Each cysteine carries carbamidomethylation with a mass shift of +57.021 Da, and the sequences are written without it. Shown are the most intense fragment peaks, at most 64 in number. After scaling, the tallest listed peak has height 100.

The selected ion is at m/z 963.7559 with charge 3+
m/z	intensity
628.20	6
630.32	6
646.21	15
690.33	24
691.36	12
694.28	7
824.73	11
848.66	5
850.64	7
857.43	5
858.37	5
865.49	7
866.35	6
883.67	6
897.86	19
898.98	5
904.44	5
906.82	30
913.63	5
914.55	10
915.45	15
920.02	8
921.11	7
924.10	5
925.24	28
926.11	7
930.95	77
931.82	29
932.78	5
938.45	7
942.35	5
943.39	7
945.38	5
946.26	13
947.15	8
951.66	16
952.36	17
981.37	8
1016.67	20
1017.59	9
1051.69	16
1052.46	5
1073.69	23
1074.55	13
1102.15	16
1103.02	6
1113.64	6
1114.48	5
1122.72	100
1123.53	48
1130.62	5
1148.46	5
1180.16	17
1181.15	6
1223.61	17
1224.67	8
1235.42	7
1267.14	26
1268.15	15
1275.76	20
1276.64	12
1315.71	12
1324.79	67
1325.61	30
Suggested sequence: LQDSSDPDTGSEEEVSSRLS[+79.9663]PPHSPR - 0.50; else LQDSSDPDT[+79.9663]GSEEEVSSRLSPPHSPR - 0.25; else something else - 0.25
The peaks do not settle the modification site.
Precursor neutral mass: 2888.246 Da
Assigned peaks, assuming the first:
628.20	6	b6-H2O
630.32	6	none
646.21	15	b6
690.33	24	y6
691.36	12	y6+i
694.28	7	none
824.73	11	none
848.66	5	none
850.64	7	none
857.43	5	y7
858.37	5	none
865.49	7	none
866.35	6	none
883.67	6	none
897.86	19	none
898.98	5	none
904.44	5	none
906.82	30	none
913.63	5	none
914.55	10	none
915.45	15	none
920.02	8	none
921.11	7	none
924.10	5	none
925.24	28	none
926.11	7	none
930.95	77	precursor-H3PO4^3
931.82	29	none
932.78	5	none
938.45	7	none
942.35	5	b9-NH3
943.39	7	none
945.38	5	none
946.26	13	none
947.15	8	none
951.66	16	none
952.36	17	none
981.37	8	none
1016.67	20	y18^2
1017.59	9	none
1051.69	16	b20-H3PO4^2
1052.46	5	none
1073.69	23	y20-H3PO4^2 or y19^2
1074.55	13	none
1102.15	16	none
1103.02	6	none
1113.64	6	none
1114.48	5	none
1122.72	100	y20^2
1123.53	48	none
1130.62	5	none
1148.46	5	b22-H3PO4^2
1180.16	17	y21^2
1181.15	6	none
1223.61	17	y22^2
1224.67	8	none
1235.42	7	none
1267.14	26	y23^2
1268.15	15	none
1275.76	20	y24-H3PO4^2
1276.64	12	none
1315.71	12	y24-H2O^2
1324.79	67	y24^2
1325.61	30	none

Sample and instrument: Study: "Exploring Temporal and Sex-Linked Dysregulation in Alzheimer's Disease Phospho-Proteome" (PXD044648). Organism: Mus musculus. Recorded for this sample: material: hippocampus; time: 9 months of age; extract: TiO2-enriched phosphopeptides. Enzyme: trypsin. Fragmentation was carried out by CID, with LTQ Orbitrap Elite as the instrument. Low-resolution MS/MS; allow 0.5 m/z on fragment masses.